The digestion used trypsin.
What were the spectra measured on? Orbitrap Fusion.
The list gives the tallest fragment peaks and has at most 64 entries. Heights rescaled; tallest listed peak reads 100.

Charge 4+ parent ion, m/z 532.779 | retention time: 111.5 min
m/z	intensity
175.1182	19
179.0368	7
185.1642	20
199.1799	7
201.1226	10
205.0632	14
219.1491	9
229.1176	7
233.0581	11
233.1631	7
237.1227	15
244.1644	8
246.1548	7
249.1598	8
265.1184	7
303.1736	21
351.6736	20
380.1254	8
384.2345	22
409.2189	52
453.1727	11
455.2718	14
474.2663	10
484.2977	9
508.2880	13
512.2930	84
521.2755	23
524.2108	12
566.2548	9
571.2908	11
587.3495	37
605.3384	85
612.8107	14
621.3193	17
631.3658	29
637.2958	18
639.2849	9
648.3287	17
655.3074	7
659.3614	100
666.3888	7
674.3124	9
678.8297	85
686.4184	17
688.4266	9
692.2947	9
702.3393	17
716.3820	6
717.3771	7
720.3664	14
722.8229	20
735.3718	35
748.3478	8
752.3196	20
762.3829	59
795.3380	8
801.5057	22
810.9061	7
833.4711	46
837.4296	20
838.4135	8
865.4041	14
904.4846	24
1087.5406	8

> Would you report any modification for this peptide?
No, there is none to report.

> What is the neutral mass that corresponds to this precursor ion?
2127.087 Da = 4 × (m/z − 1.00728).

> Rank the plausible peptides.
RGGIAGFIDAEHALDPVYAR - very strong

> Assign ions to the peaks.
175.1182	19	y1
179.0368	7	?
185.1642	20	?
199.1799	7	?
201.1226	10	internal ID-CO
205.0632	14	?
219.1491	9	?
229.1176	7	internal ID
233.0581	11	?
233.1631	7	?
237.1227	15	?
244.1644	8	?
246.1548	7	y2
249.1598	8	?
265.1184	7	?
303.1736	21	y5++
351.6736	20	?
380.1254	8	?
384.2345	22	b4
409.2189	52	y3
453.1727	11	internal DAEH
455.2718	14	b5
474.2663	10	?
484.2977	9	a6
508.2880	13	y4
512.2930	84	b6
521.2755	23	y9++
524.2108	12	?
566.2548	9	?
571.2908	11	?
587.3495	37	?
605.3384	85	y5
612.8107	14	b12++
621.3193	17	y11++
631.3658	29	a7
637.2958	18	?
639.2849	9	?
648.3287	17	b13++
655.3074	7	?
659.3614	100	b7
666.3888	7	?
674.3124	9	?
678.8297	85	y12++
686.4184	17	?
688.4266	9	?
692.2947	9	?
702.3393	17	?
716.3820	6	?
717.3771	7	?
720.3664	14	y6
722.8229	20	?
735.3718	35	y13++
748.3478	8	?
752.3196	20	?
762.3829	59	b15++
795.3380	8	?
801.5057	22	?
810.9061	7	b16++
833.4711	46	?
837.4296	20	?
838.4135	8	?
865.4041	14	?
904.4846	24	y8
1087.5406	8	b11

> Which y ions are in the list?
y1, y2, y3, y4, y5, y6, y8, y9, y11, y12 and y13.

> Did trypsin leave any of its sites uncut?
Number missed: 1, directly after R1.